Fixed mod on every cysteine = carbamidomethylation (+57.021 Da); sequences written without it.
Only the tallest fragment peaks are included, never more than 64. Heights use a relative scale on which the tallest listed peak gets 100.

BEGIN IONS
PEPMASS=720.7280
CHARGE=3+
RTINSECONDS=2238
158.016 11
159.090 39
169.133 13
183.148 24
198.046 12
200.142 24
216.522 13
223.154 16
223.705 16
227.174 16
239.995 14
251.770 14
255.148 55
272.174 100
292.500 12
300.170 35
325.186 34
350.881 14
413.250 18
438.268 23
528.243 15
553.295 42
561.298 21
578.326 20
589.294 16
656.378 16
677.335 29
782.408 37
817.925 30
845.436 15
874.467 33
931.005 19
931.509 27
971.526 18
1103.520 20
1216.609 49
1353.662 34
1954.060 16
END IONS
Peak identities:
mz,ion
845.436,y7
1103.520,y9
1216.609,y10
1353.662,y11
677.335,y11++
782.408,y13++
817.925,y14++
874.467,y15++
931.005,y16++
300.170,b2
413.250,b3
272.174,a2
227.174,internal-LL
159.090,imm. W
931.509,y16++ isotope
Candidates:
  WLLLAPIHLEEGRQLEDK - fairly confident, 90%
PTMs: none
Calculated monoisotopic mass: 2159.1739 Da
Error: -5.4 ppm
Share of listed intensity explained: 52%
From protein: UvrABC system protein A (Fjoh_2429, A5FH69)
Residues: 158-175
Protein's organism: Flavobacterium johnsoniae
Precursor neutral mass: 2159.162 Da
Order not shown by the fragments: W1-L2, P6-I7, G12-K18

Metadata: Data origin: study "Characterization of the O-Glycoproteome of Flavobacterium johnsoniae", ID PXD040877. Species of origin: Flavobacterium johnsoniae UW101. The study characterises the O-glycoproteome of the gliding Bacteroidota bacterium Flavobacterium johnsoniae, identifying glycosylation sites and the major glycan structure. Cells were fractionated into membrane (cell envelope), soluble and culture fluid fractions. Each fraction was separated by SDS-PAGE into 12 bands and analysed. Sample conditions: strain: UW101; material: soluble fraction; extract: SDS-PAGE gel bands, trypsin digest. Enzyme: trypsin. The instrument was Orbitrap Fusion Lumos.